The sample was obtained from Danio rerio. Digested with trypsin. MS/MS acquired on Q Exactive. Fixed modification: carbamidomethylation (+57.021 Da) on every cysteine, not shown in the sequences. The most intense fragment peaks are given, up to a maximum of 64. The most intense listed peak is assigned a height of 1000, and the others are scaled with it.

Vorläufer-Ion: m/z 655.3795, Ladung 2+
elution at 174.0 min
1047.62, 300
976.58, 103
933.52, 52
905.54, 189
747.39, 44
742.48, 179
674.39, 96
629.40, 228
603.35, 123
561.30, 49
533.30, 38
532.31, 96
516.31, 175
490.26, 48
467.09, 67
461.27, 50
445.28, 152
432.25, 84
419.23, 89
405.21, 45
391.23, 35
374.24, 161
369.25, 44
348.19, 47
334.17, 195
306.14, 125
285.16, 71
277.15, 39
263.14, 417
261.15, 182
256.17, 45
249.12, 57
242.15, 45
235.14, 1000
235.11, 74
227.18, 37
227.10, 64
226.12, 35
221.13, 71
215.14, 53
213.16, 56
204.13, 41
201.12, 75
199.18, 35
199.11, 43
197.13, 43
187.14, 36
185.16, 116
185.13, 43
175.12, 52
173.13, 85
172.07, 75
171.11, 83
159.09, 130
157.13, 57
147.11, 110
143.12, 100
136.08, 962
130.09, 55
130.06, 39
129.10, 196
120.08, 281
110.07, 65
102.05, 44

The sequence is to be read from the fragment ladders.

From precursor m/z 655.3795 and charge 2+, the neutral mass comes to 1308.744 Da.

Here is the y series, read from the C-terminus and starting from water plus a proton (19.018):
y1 147.11: +128.09 = K
y2 204.13: +57.02 = G
y3 261.15: +57.02 = G
y4 374.24: +113.09 = L/I
y5 445.28: +71.04 = A
y6 516.31: +71.03 = A
y7 629.40: +113.09 = L/I
y8 742.48: +113.08 = L/I
y9 905.54: +163.06 = Y
y10 976.58: +71.04 = A
y11 1047.62: +71.04 = A
Intact peptide (MH+) less the final y ion: 262.13 = maybe V + Y; order not shown

For the b series, read from the N-terminus and start from a proton (1.007):
b2 263.14: +262.13 = maybe V + Y; order not shown
b3 334.17: +71.03 = A
b4 405.21: +71.04 = A

Combined: [262.13]AAYLLAALGGK. These steps give only the mass of each gap. Mass does not tell L from I, so L stands for either.

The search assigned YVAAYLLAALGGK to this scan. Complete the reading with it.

Gap 262.13 -> YV (262.132)
Calculated mass 1308.744 Da; observed 1308.744 Da.

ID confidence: firm, 99%
Interpreted peaks:
* 147.11 = y1
* 204.13 = y2
* 261.15 = y3
* 374.24 = y4
* 445.28 = y5
* 516.31 = y6
* 629.40 = y7
* 742.48 = y8
* 905.54 = y9
* 976.58 = y10
* 1047.62 = y11
* 263.14 = b2
* 334.17 = b3
* 405.21 = b4
* 129.10 = y1-H2O
* 130.09 = y1-NH3
* 235.14 = a2
* 143.12 = int VA-CO
* 157.13 = int LA-CO
* 171.11 = int VA
* 185.13 = int LA
* 199.18 = int LL-CO
* 227.18 = int LL
* 235.11 = int AY
* 242.15 = int VAA
* 256.17 = int LAA
* 277.15 = int YL
* 306.14 = int AAY
* 348.19 = int AYL
* 369.25 = int LLAA
* 419.23 = int AAYL
* 461.27 = int AYLL
* 136.08 = Imm-Y